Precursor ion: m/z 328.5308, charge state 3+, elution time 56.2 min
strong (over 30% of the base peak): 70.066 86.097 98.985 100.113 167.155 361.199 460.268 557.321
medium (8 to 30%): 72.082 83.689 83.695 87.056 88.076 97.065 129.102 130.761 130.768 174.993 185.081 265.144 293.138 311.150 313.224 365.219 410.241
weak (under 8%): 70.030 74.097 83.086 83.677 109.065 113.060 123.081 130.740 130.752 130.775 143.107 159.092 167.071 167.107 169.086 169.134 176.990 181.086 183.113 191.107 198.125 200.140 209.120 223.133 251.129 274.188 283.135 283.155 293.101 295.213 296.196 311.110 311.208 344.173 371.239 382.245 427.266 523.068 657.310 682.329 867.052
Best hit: KALNPVRW (very strong)
Chemical formula: C46H74N14O10; Calculated monoisotopic mass: 982.5712 Da; Precursor error: -0.7 ppm; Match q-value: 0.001; Protein match: S-adenosylmethionine-dependent nucleotide dehydratase RSAD2 (RSAD2, Q8WXG1); Organism: Homo sapiens
Peak annotations:
imm. P	70.066
imm. V	72.082
imm. L/I	86.097
imm. N	87.056
imm. W	159.092
b2-NH3	183.113
b2	200.140
b3-H2O	295.213
b3-NH3	296.196
b3	313.224
y2-NH3	344.173
y2	361.199
b4-NH3	410.241
b4	427.266
y3	460.268
y4	557.321

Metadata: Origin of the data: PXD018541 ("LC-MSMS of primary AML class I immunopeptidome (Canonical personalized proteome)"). Biological source: Homo sapiens. The study sought tumor-specific antigens for an anti-leukemia vaccine by deep profiling of MHC class I-presented peptides from primary acute myeloid leukemia samples of 19 patients. Immunopeptidomes were searched against personalized canonical proteomes derived from each patient's RNA sequencing. One patient sample was expanded as a xenograft tumor in immunodeficient mice. The sample: material: leukemic blasts; clinical group: acute myeloid leukemia; extract: MHC class I peptides. Which protease was used? None; the peptides were measured undigested. Instrument of acquisition: Q Exactive HF.